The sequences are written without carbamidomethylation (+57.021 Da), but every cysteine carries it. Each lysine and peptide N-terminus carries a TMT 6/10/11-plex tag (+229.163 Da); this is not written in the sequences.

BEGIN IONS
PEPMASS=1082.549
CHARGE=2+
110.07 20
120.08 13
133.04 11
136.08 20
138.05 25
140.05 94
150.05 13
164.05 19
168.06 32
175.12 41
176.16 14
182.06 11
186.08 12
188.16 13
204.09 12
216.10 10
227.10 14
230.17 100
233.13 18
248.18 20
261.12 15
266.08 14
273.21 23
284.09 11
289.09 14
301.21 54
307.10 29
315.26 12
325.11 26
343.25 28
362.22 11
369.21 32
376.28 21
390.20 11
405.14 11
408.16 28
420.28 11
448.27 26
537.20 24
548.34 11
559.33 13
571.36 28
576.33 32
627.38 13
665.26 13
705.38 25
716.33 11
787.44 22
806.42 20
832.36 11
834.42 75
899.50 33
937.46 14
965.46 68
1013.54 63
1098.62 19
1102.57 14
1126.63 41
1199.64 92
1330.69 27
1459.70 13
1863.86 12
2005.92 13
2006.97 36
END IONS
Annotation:
175.12	y1
627.38	y5
1102.57	y9
1199.64	y10
1330.69	y11
301.21	b1
448.27	b2
576.33	b3
705.38	b4
834.42	b5
965.46	b6
273.21	a1
420.28	a2
548.34	a3
806.42	a5
937.46	a6
120.08	F immonium
136.08	Y immonium
230.17	intact tag
Best hit: AFQEEMPPNTYPEILR
Estimated probability: 0.99
Close rivals: none in contention
Calculated monoisotopic mass: 2163.0873 Da
Share of listed intensity explained: 42%
Measured neutral mass: 2163.083 Da

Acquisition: Source organism: Nematostella vectensis. Recorded for this sample: material: decellularized mesoglea (extracellular matrix). Digestion enzyme: trypsin. Data were collected on Q Exactive.